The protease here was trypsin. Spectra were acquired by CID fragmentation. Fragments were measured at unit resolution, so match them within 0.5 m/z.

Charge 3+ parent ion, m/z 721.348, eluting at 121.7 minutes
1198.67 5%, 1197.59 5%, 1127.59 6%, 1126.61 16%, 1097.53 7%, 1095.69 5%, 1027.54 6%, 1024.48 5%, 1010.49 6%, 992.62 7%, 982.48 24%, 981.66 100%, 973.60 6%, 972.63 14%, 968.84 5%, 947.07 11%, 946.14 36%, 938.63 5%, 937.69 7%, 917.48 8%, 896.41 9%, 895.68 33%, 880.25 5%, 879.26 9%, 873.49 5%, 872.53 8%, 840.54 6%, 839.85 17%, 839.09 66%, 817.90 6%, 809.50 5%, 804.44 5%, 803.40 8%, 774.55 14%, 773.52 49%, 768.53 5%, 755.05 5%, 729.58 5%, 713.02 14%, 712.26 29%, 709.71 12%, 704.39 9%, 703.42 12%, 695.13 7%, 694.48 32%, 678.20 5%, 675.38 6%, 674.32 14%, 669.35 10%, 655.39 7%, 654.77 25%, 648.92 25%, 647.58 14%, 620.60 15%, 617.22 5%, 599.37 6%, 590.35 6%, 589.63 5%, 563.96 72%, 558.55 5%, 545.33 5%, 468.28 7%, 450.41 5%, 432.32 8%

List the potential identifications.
{"SIATLMSDEVFHDVAYHAR": "99%"}

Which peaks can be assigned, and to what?
b5-H2O 468.28
y9++ 558.55
y17+++ 654.77
y13++ or b14++ 773.52
y14++ 839.09
y15++ 895.68
y16++ 946.14
y17-H2O++ 972.63
y17++ 981.66

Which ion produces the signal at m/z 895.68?
The m/z 895.68 peak is y15++, meaning the last 15 residues (LMSDEVFHDVAYHAR), charge 2+.

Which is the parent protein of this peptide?
Anion exchange protein (A0A8W8KXZ1), residues 378 to 396 (not unique: other genes encoding it, 2).